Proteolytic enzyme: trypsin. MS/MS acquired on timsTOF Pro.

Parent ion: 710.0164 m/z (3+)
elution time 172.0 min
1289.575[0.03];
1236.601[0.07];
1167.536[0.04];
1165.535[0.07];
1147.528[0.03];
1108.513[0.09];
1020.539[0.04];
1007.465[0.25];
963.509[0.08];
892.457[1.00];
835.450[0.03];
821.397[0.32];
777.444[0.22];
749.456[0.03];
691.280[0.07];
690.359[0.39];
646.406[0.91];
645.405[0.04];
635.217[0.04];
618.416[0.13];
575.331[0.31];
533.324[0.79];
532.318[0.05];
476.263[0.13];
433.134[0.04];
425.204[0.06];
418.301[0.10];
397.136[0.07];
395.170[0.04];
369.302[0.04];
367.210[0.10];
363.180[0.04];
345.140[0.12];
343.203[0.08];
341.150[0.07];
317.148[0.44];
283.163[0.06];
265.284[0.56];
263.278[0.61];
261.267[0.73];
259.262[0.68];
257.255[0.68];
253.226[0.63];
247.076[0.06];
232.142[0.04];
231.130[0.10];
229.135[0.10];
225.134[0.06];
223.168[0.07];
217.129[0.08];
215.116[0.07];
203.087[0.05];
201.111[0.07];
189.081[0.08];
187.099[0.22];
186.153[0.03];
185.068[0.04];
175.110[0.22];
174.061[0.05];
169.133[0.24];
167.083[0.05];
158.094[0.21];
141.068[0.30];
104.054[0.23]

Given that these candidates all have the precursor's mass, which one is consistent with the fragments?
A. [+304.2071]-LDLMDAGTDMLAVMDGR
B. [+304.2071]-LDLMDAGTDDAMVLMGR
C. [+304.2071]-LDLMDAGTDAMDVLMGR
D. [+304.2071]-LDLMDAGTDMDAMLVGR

Candidate C. Series b and y, matched ions: 11 for A, 14 for B, 16 for C and 12 for D.

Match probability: 0.99
Ion assignments:
mz,ion
104.054,Imm-M
158.094,y1-NH3
215.116,y2-NH3
232.142,y2
345.140,int(DAGT)
363.180,y3
418.301,b1
476.263,y4
533.324,b2
575.331,y5
618.416,a3
646.406,b3
690.359,y6
749.456,a4
777.444,b4
821.397,y7
963.509,b6
1007.465,y9
1020.539,b7
1108.513,y10
1147.528,y11-H2O
1165.535,y11
1236.601,b9